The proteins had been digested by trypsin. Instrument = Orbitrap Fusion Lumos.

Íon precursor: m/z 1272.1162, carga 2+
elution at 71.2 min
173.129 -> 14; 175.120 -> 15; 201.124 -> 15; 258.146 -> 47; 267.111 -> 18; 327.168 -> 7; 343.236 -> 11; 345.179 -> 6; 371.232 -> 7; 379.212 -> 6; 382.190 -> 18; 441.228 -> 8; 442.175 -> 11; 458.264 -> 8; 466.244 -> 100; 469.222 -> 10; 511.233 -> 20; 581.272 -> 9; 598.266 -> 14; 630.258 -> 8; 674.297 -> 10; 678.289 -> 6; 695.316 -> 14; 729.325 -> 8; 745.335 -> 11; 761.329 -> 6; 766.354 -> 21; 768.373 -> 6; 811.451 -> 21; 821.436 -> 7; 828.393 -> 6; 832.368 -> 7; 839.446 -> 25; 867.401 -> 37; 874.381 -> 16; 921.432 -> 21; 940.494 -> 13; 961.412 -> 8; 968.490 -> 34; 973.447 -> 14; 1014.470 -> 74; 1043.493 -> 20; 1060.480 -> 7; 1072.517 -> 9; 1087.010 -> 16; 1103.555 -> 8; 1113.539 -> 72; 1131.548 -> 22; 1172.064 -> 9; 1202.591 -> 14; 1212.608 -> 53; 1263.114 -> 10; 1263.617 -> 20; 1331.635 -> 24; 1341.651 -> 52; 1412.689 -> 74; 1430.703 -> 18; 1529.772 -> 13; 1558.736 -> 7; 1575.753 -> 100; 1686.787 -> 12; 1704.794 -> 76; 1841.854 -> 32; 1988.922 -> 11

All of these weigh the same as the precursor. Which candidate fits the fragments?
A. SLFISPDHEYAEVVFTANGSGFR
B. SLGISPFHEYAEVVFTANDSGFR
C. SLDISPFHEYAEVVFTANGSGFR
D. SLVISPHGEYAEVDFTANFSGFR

Candidate B, SLGISPFHEYAEVVFTANDSGFR.

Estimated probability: 0.99
Interpreted peaks: 173.129 is a2 | 175.120 is y1 | 201.124 is b2 | 258.146 is b3 | 267.111 is HE internal | 343.236 is a4 | 371.232 is b4 | 379.212 is y3 | 382.190 is PFH internal | 458.264 is b5 | 466.244 is y4 | 469.222 is SPFH internal | 511.233 is PFHE internal | 581.272 is y5 | 674.297 is PFHEY internal | 678.289 is y6-NH3 | 695.316 is y6 | 745.335 is PFHEYA internal | 766.354 is y7 | 811.451 is a8 | 821.436 is b8-H2O | 839.446 is b8 | 867.401 is y8 | 921.432 is y16^2 | 940.494 is a9 | 968.490 is b9 | 1014.470 is y9 | 1043.493 is y18^2 | 1087.010 is y19^2 | 1103.555 is a10 | 1113.539 is y10 | 1131.548 is b10 | 1172.064 is y21^2 | 1202.591 is b11 | 1212.608 is y11 | 1263.114 is precursor-H2O^2 | 1263.617 is precursor-NH3^2 | 1331.635 is b12 | 1341.651 is y12 | 1412.689 is y13 | 1430.703 is b13 | 1529.772 is b14 | 1558.736 is y14-NH3 | 1575.753 is y14 | 1686.787 is y15-H2O | 1704.794 is y15 | 1841.854 is y16 | 1988.922 is y17